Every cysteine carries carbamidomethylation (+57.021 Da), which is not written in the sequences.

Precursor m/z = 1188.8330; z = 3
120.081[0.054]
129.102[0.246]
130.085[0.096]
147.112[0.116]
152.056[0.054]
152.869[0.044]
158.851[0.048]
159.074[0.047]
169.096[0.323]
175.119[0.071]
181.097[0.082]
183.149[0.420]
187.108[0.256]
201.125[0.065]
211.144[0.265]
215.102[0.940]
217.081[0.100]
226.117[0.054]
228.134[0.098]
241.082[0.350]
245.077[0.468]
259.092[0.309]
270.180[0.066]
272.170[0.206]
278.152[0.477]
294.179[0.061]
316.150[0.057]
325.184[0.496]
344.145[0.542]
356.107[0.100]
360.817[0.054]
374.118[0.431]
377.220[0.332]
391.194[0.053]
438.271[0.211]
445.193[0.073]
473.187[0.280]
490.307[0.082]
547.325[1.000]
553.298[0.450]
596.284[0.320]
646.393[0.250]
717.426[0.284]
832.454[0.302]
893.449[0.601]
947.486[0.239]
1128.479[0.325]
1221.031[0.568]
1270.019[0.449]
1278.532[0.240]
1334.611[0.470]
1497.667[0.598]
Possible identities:
1) VDEEPLNLDWGEDHDS[+79.9663]ALDEEEDDAVGLVMK (0.90)
Mods: phosphorylation on S16 | Calculated mass: 3563.4811 Da | Bond coverage: 13 of 30 | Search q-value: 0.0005 | Protein's organism: Homo sapiens | Measured neutral mass: 3563.477 Da | Order taken from the database: V1-D2, P5-D19
Fragment assignments: 129.102 is y1-18, 130.085 is y1-17, 147.112 is y1, 183.149 is internal PL-28, 187.108 is a2, 211.144 is internal PL, 215.102 is b2, 217.081 is internal DE-28, 228.134 is internal LN, 241.082 is internal EE-18, 245.077 is internal DE, 259.092 is internal EE, 270.180 is internal VGL, 278.152 is y2, 316.150 is a3, 325.184 is internal PLN, 344.145 is b3, 356.107 is internal DEE-18, 374.118 is internal DEE, 377.220 is y3, 438.271 is internal PLNL, 445.193 is a4, 473.187 is b4, 490.307 is y4, 547.325 is y5, 553.298 is internal PLNLD, 646.393 is y6, 717.426 is y7, 832.454 is y8, 947.486 is y9, 1128.479 is y21-98(2+), 1334.611 is y12, 1497.667 is y27-98(2+)

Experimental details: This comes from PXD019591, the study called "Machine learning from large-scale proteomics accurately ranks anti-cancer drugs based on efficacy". Sample: Homo sapiens. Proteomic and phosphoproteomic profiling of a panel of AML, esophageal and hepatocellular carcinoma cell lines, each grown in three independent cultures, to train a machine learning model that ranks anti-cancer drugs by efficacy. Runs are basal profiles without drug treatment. Sample details: material: cancer cell line. Protein digestion was performed with trypsin. Measured on Q Exactive Plus.